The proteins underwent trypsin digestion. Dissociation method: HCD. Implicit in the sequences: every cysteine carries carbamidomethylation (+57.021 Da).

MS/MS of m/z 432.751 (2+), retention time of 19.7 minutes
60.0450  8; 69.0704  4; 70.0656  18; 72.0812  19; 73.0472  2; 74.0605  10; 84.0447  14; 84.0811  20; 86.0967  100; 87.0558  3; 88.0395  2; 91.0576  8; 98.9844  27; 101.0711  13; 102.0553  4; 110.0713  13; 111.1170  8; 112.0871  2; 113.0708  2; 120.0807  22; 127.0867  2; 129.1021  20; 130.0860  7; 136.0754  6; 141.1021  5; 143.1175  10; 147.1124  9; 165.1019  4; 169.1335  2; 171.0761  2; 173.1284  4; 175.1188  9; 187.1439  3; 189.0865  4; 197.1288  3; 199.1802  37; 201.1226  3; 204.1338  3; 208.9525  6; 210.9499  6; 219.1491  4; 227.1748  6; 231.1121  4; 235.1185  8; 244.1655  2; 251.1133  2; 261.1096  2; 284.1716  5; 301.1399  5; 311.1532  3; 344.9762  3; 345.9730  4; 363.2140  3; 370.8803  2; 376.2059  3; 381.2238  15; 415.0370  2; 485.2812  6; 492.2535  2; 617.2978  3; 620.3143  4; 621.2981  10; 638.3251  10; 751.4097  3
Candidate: LIQEPHK (firm, 98%)
Modifications: none
Elemental formula: C39H65N11O11
Peptide ends: one end was not made by the enzyme
Identified fragments: 70.0656 immonium P | 84.0447 immonium E-H2O | 84.0811 immonium K-NH3 | 86.0967 immonium L/I | 101.0711 immonium Q | 102.0553 immonium E | 110.0713 immonium H | 129.1021 y1-H2O | 130.0860 y1-NH3 | 147.1124 y1 | 199.1802 a2 | 227.1748 b2 | 235.1185 internal PH | 284.1716 y2 | 311.1532 y5-NH3++ | 363.2140 y3-H2O | 376.2059 y6++ | 381.2238 y3 | 492.2535 y4-H2O | 620.3143 y5-H2O | 621.2981 y5-NH3 | 638.3251 y5 | 751.4097 y6